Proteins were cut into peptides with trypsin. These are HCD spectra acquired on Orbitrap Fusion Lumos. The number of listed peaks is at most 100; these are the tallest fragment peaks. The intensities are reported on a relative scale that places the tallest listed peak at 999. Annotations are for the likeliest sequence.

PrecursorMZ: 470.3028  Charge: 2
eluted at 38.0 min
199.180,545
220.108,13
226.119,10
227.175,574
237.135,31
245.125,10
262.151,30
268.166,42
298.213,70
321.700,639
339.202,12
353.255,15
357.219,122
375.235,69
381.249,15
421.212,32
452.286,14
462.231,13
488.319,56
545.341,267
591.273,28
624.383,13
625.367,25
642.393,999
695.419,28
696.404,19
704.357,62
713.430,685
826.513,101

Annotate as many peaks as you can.
ion	m/z
a2	199.18
internal-APG	226.12
b2	227.18
y2-NH3	245.13
y2	262.15
internal-PGL	268.17
b3	298.21
y6^2+	321.70
internal-LAPG	339.20
y7^2+	357.22
y3	375.24
internal-PGLI	381.25
b5	452.29
y4	488.32
y5	545.34
y6-H2O	624.38
y6-NH3	625.37
y6	642.39
y7-H2O	695.42
y7-NH3	696.40
y7	713.43
y8	826.51

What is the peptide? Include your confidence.
  LLAPGLISR (secure, 99%)